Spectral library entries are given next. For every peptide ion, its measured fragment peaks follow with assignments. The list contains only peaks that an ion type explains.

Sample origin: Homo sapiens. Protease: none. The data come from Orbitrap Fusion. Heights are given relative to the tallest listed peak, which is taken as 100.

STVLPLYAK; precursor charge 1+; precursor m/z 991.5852
147.1111 | 5% [y_1]
183.1495 | 17% [int. LP-CO]
189.0874 | 6% [b_2]
200.1397 | 2% [y_2-H2O]
207.1141 | 1% [int. YA-CO]
211.1445 | 32% [int. LP]
218.1502 | 6% [y_2]
235.1084 | 1% [int. YA]
288.1558 | 21% [b_3]
310.2130 | 1% [int. VLP]
324.2291 | 2% [int. LPL]
363.2025 | 1% [y_3-H2O]
373.2461 | 3% [a_4]
374.2074 | 39% [int. PLY]
381.2141 | 38% [y_3]
383.2298 | 2% [b_4-H2O]
401.2403 | 8% [b_4]
445.2457 | 15% [int. PLYA]
470.2967 | 2% [a_5]
480.2818 | 4% [b_5-H2O]
487.2935 | 2% [int. LPLY]
494.2980 | 9% [y_4]
498.2938 | 10% [b_5]
591.3511 | 100% [y_5]
611.3759 | 2% [b_6]
704.4377 | 12% [y_6]
756.4296 | 2% [b_7-H2O]
Est. probability: 99%